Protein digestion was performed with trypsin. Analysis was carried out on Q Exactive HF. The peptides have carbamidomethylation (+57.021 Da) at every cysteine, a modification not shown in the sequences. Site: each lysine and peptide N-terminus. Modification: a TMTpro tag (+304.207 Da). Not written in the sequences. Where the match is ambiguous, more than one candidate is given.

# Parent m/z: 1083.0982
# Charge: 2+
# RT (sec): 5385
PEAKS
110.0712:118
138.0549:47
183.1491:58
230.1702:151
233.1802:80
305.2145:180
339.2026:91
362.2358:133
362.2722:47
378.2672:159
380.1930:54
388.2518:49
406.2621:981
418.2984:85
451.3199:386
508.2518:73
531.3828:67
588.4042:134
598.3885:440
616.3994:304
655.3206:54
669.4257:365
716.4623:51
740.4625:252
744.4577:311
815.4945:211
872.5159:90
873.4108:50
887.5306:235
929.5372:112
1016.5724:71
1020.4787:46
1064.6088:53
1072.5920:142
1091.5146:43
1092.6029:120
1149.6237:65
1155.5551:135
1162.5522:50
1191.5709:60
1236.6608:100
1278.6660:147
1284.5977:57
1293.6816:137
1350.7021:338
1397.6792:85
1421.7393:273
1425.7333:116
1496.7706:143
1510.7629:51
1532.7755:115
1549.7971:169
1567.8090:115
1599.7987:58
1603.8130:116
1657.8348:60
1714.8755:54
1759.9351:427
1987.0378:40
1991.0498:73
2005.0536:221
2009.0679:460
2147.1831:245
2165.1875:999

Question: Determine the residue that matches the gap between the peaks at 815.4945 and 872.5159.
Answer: Gap of 57.0214 observed, consistent with residue mass 57.0215 for glycine (G).

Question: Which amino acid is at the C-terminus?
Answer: Lysine (K)

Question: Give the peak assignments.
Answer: y1 +K = 451.3199, y2 +F = 598.3885, y3 +A = 669.4257, y4 +A = 740.4625, y5 +F = 887.5306, y6 +E = 1016.5724, y8 +YG = 1236.6608, y9 +G = 1293.6816, y10 +G = 1350.7021, y11 +A = 1421.7393, y12 +Q = 1549.7971, y14 +PI = 1759.9351, b1 +T = 406.2621, b3 +PI = 616.3994, b4 +Q = 744.4577, b5 +A = 815.4945, b6 +G = 872.5159, b7 +G = 929.5372, b8 +Y = 1092.6029, b9 +G = 1149.6237, b10 +E = 1278.6660, b11 +F = 1425.7333, b12 +A = 1496.7706, b13 +A = 1567.8090, b14 +F = 1714.8755, y12-NH3 = 1532.7755, a1 = 378.2672, a3 = 588.4042, a4 = 716.4623, a8 = 1064.6088, precursor = 2165.1875, PIQ internal = 339.2026, tag ion = 305.2145

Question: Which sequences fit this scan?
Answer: TPIQAGGYGEFAAFK
Match probability: 99%

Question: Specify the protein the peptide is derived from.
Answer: non-specific serine/threonine protein kinase (Braf, A0ABK0LDY4), residues 823 to 837.

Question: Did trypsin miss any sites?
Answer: No site was missed.

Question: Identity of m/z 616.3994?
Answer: m/z 616.3994 is labelled b3, which refers to the first 3 residues (TPI), charge 1+.